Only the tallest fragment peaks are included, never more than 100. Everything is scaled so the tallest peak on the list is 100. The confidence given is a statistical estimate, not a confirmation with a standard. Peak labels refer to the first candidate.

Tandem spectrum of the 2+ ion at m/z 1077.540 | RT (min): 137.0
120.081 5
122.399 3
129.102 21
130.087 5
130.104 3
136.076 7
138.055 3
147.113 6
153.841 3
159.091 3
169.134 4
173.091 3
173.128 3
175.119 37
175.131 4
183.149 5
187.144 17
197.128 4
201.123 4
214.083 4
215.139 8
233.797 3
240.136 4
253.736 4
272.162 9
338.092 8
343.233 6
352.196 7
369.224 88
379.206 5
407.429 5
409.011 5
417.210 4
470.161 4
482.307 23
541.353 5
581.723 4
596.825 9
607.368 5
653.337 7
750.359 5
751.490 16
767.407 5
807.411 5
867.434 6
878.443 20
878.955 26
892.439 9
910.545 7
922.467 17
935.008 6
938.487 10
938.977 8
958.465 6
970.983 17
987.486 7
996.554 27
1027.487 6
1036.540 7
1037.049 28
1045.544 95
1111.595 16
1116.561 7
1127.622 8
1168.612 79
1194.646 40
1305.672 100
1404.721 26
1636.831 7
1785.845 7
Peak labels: 175.119 y1 +R, 369.224 y3 +PP, 482.307 y4 +L, 751.490 y7 +GLV, 996.554 y9 +NM, 1111.595 y10 +D, 1168.612 y11 +G, 1305.672 y12 +H, 653.337 y12++, 1404.721 y13 +V, 1636.831 y15 +TM, 892.439 y16++ +M[Oxidation], 215.139 b2 +TI, 272.162 b3 +G, 750.359 b7, 1785.845 b17, 352.196 y3-NH3, 197.128 b2-H2O, 187.144 a2, 1045.544 precursor-CH4SO++
First choice: TIGVM[Oxidation]TMVHGDNMGLVLPPR
Conf.: high
Lower-ranked matches: none found
Mods: oxidation on M5
Theoretical neutral mass: 2153.0795 Da
Explained intensity: 60%
Backbone bonds with an ion: 13 of 19
Source protein: Bifunctional glutamate/proline--tRNA ligase (EPRS1, P07814)
Position in protein: 1279-1298
Species: Homo sapiens
Measured neutral mass: 2153.065 Da
Residues the ladder does not order: T1-I2, T6-M7, N12-M13, G14-V16

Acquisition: The sample originates from Homo sapiens. Conditions of this sample: run type: fraction series; strain: HEK293; material: cells; dose: 250 µg peptide; fraction: 06. The digesting enzyme was trypsin. Ions fragmented via HCD.